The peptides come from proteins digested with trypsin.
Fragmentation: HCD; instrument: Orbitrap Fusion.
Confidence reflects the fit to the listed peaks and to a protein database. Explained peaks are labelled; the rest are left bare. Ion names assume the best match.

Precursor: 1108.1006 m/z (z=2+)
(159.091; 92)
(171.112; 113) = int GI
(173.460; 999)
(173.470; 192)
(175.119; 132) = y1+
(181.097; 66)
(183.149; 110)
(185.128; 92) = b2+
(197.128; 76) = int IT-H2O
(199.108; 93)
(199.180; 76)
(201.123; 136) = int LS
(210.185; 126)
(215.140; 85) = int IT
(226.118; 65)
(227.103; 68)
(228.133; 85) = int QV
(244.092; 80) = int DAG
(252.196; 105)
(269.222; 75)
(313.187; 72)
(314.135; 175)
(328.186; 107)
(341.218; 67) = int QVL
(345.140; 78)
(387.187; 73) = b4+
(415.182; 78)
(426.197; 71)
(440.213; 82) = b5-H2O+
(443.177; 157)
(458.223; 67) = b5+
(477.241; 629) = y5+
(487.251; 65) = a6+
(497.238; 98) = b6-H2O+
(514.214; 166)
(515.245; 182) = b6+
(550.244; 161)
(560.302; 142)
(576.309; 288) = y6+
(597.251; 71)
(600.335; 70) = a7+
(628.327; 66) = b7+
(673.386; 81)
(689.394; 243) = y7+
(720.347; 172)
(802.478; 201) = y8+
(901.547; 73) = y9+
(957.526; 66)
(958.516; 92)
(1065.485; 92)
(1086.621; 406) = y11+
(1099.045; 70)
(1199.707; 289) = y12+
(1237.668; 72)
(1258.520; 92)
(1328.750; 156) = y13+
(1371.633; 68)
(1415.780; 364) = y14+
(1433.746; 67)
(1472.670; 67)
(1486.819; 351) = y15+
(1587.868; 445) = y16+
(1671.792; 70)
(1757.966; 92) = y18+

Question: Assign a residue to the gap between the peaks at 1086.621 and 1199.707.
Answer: Observed 113.086, residue mass 113.084, matched to leucine or isoleucine (L/I).

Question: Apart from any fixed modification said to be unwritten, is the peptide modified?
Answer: No, none.

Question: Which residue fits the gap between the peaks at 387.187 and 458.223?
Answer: For a gap of 71.036, the match is alanine (A), with residue mass 71.037.

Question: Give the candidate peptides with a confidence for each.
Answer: ALSDAGITASELGQVLLVGGSTR
ID confidence: 0.99
Also possible: -

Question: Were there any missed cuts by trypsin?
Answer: It has none.

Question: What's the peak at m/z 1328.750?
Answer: m/z: 1328.750 | Ion: y13+ | Description: the last 13 residues (ELGQVLLVGGSTR), charge 1+

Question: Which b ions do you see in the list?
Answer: b2, b4, b5, b6 and b7.